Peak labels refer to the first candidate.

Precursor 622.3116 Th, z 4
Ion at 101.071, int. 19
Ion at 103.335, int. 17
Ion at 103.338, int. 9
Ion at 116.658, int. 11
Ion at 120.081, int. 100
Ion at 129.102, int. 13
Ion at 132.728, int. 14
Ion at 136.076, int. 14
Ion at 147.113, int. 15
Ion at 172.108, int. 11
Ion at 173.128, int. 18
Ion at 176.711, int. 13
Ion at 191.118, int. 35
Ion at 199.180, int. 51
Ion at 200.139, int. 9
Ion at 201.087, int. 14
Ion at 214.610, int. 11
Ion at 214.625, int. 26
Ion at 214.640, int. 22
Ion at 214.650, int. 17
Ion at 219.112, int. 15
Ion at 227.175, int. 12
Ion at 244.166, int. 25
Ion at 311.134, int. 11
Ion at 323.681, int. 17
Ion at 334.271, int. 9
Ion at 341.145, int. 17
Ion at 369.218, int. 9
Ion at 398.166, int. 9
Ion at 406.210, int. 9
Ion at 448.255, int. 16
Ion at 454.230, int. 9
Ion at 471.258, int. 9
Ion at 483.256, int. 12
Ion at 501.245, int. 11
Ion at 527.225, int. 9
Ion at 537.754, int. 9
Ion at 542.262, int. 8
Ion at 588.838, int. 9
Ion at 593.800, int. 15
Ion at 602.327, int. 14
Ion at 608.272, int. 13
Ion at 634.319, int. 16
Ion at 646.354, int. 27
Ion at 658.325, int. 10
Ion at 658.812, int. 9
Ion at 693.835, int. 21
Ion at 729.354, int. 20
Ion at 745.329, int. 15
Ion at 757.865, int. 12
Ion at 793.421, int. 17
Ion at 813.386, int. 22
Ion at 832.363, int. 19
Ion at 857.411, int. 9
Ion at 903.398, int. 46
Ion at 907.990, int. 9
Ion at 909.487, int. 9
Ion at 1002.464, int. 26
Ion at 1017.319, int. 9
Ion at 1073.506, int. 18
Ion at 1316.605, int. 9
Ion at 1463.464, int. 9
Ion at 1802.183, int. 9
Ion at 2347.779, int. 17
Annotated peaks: 101.071 imm(Q); 120.081 imm(F); 129.102 y1-H2O; 147.113 y1; 191.118 a2; 219.112 b2; 341.145 int. PGAD; 406.210 y3; 454.230 int. PGADI; 501.245 b6; 593.800 y11(2+); 608.272 y5; 658.325 y12(2+); 693.835 y13(2+); 729.354 b8; 745.329 y6; 757.865 y14(2+); 813.386 y15-NH3(2+); 832.363 y7; 903.398 y8; 1002.464 y9; 1073.506 y10
Interpretation: AFGPGADILQQAELAVASHSDC(cam)VK as its M+2 isotope - 99%
Explained intensity: 45%; Bond coverage: 15 of 23; Source protein: Transmembrane protease serine 9 (TMPRSS9, A0A2B4SA38); Position in protein: 729-752; Precursor neutral mass: 2485.217 Da (M+2 peak); Residues the ladder does not order: A1-F2, G3-A6, D7-I8, L9-Q10, S20-D21, C22-V23

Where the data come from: The sample under study is from Stylophora pistillata. Recorded for this sample: material: skeleton (cleaned skeletal powder); treatment: BS3 cross-linking; extract: EDTA-soluble skeletal organic matrix. The digesting enzyme was trypsin. Acquisition instrument: Q Exactive HF.